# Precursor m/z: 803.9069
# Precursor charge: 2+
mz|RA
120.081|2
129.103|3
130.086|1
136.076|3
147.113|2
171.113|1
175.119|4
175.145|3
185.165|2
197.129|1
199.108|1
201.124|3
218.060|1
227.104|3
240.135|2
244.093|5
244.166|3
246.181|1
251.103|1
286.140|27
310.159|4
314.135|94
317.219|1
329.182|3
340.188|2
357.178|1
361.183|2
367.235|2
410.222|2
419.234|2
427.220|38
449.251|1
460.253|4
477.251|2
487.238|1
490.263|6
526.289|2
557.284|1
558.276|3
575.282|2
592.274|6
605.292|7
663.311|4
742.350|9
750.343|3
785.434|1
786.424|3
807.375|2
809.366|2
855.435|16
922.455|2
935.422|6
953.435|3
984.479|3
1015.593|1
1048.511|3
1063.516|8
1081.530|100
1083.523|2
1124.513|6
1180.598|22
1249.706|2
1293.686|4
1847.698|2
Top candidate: (+27.99)-GDIIVPELHDASGQK (confidence 85%); or none of these (confidence 15%)
Chemical formula: C69H111N19O25
Mass error: -0.4 ppm
Bond coverage: 9 of 14
Source protein: Pyruvate carboxylase (SMACR_05967, A0A8S8ZUM7)
Location: 489-503
Order taken from the database: G1-I3, A11-Q14
Ion assignments:
147.113 y1
490.263 y5
605.292 y6
742.350 y7
855.435 y8
984.479 y9
1081.530 y10
1180.598 y11
1293.686 y12
314.135 b3
427.220 b4
526.289 b5
129.103 y1-H2O
130.086 y1-NH3
1063.516 y10-H2O
286.140 a3
197.129 int(VP)
199.108 int(PE-CO)
227.104 int(PE)
340.188 int(PEL)
592.274 int(PELHD)
663.311 int(PELHDA)

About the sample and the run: The sample was sourced from Sordaria macrospora. Sample details: material: mycelium; medium: Sordaria Westergaard's medium with 50 nM biotin and 40 mg/L arginine; time: 4 days growth; treatment: biotin boost 10 µM, 30 min; extract: biotin affinity purification (Strep-Tactin). The digestion used trypsin. The mass spectrometer used for acquisition was Q Exactive HF. Note that fragments of known charge are reported as if singly charged.